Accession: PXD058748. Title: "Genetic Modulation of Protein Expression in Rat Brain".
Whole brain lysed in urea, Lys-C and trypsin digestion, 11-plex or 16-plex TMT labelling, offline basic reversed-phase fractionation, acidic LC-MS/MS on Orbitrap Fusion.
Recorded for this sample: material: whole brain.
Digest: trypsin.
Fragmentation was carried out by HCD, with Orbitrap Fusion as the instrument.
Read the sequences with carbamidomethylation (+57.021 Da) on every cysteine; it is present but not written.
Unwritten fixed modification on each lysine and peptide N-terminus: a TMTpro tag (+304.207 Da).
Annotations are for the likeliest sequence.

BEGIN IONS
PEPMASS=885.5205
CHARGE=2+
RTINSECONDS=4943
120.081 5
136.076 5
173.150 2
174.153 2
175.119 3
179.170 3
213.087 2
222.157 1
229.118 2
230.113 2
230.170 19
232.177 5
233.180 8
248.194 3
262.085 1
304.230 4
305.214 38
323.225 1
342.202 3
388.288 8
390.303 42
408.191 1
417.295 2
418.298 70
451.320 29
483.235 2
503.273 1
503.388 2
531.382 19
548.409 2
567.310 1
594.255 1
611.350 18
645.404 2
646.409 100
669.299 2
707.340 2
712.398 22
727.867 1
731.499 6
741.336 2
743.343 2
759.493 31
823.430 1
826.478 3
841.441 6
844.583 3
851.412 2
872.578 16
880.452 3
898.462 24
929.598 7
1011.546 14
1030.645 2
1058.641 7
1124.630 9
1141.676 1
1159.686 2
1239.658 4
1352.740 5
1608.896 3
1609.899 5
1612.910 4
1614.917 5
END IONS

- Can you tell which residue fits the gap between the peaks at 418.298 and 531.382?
  The step is 113.084; leucine or isoleucine (L/I) has residue mass 113.084 and matches it.

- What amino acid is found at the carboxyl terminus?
  Lysine, K.

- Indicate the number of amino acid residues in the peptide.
  The peptide has 10 residues.

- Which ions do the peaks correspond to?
  451.320 → y1 +K
611.350 → y2 +C
712.398 → y3 +T
841.441 → y4 +E
898.462 → y5 +G
1011.546 → y6 +L
1124.630 → y7 +I
1239.658 → y8 +D
1352.740 → y9 +L
418.298 → b1 +I
531.382 → b2 +L
646.409 → b3 +D
759.493 → b4 +I
872.578 → b5 +L
929.598 → b6 +G
1058.641 → b7 +E
1159.686 → b8 +T
823.430 → y4-18
880.452 → y5-18
1141.676 → b8-18
390.303 → a1
503.388 → a2
731.499 → a4
844.583 → a5
1030.645 → a7
229.118 → internal-LD
262.085 → internal-TC
342.202 → internal-LDI
305.214 → cleaved tag

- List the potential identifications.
  ILDILGETCK
Est. probability: 0.99

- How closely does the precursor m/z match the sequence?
  The error is +0.6 ppm relative to the theoretical m/z of 885.5200.

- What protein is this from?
  Scaffold attachment factor B1 (Safb, O88453), residues 216 to 225; it is shared, with other genes numbering 1.